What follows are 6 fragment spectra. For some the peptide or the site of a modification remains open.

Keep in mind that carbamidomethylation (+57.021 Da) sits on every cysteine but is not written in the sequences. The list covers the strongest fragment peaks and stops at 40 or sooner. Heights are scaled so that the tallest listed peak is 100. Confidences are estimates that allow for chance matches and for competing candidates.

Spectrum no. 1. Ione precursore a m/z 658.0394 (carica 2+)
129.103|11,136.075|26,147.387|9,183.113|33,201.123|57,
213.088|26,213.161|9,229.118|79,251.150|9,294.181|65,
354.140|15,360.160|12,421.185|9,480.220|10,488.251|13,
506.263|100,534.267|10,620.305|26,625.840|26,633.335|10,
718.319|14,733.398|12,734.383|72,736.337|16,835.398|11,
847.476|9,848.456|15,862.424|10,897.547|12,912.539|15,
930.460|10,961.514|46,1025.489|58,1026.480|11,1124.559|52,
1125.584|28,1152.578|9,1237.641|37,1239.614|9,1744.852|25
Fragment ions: none made
Ranked matches: unknown

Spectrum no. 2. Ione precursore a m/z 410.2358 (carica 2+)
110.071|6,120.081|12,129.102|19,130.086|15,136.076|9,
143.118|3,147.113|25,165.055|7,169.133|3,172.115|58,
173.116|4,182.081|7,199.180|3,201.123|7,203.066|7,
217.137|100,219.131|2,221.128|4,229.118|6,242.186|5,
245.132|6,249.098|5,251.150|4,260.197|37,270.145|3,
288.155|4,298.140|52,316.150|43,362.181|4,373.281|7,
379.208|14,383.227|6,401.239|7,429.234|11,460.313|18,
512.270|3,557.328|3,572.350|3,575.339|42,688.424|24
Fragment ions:
* 217.137 = a2+
* 298.140 = IDS-H2O internal
* 316.150 = IDS internal
* 575.339 = y5+
* 260.197 = y2+
* 147.113 = y1+
* 688.424 = y6+
* 129.102 = y1-H2O+
* 460.313 = y4+
* 130.086 = y1-NH3+
* 429.234 = IDSL internal
* 203.066 = DS internal
* 201.123 = SL internal
* 373.281 = y3+
* 229.118 = ID internal
* 245.132 = b2+
* 242.186 = y2-H2O+
* 557.328 = y5-H2O+
Ranked matches:
#1 MIDSLLK: 0.95

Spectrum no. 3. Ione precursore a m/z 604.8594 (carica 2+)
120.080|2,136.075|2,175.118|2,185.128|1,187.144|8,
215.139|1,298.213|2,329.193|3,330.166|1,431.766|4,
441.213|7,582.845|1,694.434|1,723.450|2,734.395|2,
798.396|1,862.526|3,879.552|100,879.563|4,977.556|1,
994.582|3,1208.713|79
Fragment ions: none made
Ranked matches: no peptide assigned

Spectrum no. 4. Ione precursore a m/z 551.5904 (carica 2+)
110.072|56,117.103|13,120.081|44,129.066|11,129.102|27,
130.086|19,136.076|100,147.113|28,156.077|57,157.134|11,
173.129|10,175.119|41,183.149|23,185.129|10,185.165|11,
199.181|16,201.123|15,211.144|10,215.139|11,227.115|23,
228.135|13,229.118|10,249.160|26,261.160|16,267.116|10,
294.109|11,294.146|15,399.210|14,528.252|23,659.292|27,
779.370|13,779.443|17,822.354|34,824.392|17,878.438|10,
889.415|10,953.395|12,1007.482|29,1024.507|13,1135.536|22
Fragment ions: none made
Ranked matches: no peptide assigned

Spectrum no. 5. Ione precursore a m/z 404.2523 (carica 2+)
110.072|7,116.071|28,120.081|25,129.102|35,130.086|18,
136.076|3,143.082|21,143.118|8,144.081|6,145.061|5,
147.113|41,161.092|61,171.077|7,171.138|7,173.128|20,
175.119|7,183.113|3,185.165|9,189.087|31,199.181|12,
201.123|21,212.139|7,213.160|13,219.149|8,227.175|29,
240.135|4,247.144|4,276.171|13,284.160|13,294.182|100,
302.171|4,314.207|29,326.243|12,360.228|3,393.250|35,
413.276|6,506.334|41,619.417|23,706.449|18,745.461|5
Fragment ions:
* 294.182 = y2+
* 161.092 = a2+
* 506.334 = y4+
* 147.113 = y1+
* 393.250 = y3+
* 129.102 = y1-H2O+
* 189.087 = b2+
* 227.175 = IL internal
* 314.207 = SIL internal
* 120.081 = immonium F
* 619.417 = y5+
* 201.123 = SI internal
* 173.128 = SI-CO internal
* 130.086 = y1-NH3+
* 706.449 = y6+
* 213.160 = LV internal
* 276.171 = y2-H2O+
* 284.160 = b3-H2O+
* 199.181 = IL-CO internal
* 326.243 = ILV internal
* 185.165 = LV-CO internal
* 219.149 = VF-CO internal
* 171.077 = b2-H2O+
* 413.276 = SILV internal
* 247.144 = VF internal
* 302.171 = b3+
* 360.228 = LVF internal
* 183.113 = SI-H2O internal
Ranked matches:
#1 TSILVFK: 0.95

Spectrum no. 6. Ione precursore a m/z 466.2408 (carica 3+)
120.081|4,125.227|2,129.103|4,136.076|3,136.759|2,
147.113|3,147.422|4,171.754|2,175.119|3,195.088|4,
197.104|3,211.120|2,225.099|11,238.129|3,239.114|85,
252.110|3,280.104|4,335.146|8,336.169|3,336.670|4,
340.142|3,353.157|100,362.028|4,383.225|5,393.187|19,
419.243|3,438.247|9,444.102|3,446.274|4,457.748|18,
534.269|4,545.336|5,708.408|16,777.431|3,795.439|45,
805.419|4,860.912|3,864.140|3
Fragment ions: none made
Ranked matches: no confident match

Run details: Organisms in this study: Spodoptera frugiperda and Trichoplusia ni. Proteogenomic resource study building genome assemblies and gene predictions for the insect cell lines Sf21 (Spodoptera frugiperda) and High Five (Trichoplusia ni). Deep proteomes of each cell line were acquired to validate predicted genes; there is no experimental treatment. Cell pellets lysed by sonication in RapiGest, reduced/alkylated, TCA precipitated, LysC/trypsin digested, HLB desalted, offline high-pH RP fractionation into 10 pooled fractions; nanoLC-MS/MS DDA HCD on Orbitrap Fusion Lumos. The protease used was trypsin. Multiply charged fragments may be listed at their singly charged m/z, since the data were charge-deconvoluted.